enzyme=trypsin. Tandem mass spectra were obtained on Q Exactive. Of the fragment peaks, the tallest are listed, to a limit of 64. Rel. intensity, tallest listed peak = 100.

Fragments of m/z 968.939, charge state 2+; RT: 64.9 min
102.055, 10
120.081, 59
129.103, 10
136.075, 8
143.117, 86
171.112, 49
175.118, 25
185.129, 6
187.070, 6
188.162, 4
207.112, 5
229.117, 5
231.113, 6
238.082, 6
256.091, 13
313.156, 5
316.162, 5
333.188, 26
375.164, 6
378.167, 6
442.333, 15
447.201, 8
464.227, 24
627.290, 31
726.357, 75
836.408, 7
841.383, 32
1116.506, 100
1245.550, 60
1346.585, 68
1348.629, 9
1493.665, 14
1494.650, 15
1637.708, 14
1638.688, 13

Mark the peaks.
102.055: Imm-E
120.081: Imm-F
136.075: Imm-Y
143.117: a2
171.112: b2
175.118: y1
187.070: int(EG)
229.117: int(VE)
316.162: y3-NH3
333.188: y3
378.167: int(FTE)
447.201: y4-NH3
464.227: y4
627.290: y5
726.357: y6
841.383: y7
1116.506: y9
1245.550: y10
1346.585: y11
1493.665: y12
1637.708: y14

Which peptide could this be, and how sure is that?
{"AVEGSFTEFQDVYMGTR": "confident"}

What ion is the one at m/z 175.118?
The identity of the m/z 175.118 peak is y1: the last residue (R), charge 1+.

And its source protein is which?
Methyl-accepting chemotaxis protein (HMPREF9195_01046, A0AA87TF93, Treponema medium), residues 114 to 130.

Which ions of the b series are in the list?
b2.

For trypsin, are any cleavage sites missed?
Missed cleavages: none.